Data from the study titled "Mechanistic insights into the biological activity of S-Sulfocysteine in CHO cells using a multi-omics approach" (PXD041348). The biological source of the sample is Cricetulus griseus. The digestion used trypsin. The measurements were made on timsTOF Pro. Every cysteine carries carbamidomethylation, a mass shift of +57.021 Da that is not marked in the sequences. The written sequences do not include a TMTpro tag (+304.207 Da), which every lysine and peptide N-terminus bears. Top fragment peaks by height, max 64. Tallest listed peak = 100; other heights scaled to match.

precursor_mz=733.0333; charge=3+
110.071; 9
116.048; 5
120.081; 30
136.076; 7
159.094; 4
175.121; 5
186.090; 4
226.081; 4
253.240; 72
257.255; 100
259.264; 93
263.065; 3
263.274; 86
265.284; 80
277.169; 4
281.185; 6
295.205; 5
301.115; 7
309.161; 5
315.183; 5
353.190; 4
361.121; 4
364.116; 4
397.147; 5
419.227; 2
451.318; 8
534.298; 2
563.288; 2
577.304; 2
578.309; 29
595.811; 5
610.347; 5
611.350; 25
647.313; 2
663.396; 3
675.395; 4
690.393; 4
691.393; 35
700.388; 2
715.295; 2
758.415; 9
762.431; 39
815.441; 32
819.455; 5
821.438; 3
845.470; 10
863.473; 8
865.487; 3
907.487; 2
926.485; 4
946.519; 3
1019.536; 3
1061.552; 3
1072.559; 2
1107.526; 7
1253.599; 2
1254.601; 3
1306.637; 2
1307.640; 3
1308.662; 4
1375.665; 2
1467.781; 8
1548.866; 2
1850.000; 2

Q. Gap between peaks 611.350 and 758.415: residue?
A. The interval measures 147.065 and matches phenylalanine (F), residue mass 147.068.

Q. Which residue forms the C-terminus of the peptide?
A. It is lysine (K).

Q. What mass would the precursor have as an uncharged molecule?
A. The expression (m/z − 1.00728) × 3 evaluates to 2196.078 Da.

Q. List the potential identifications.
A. TGDIATM[+15.9949]DEQGFCK
Probability: 99%

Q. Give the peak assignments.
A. imm. F (120.081) | TM[+15.9949]D internal (364.116) | y(1) (451.318) | b(3) (578.309) | y(2) (611.350) | a(4) (663.396) | b(4) (691.393) | y(3) (758.415) | b(5) (762.431) | y(4) (815.441) | b(6)-H2O (845.470) | b(6) (863.473) | y(5)-NH3 (926.485) | b(7)-CH4SO (946.519) | b(8)-H2O (1107.526) | b(9) (1254.601) | b(11)-CH4SO (1375.665)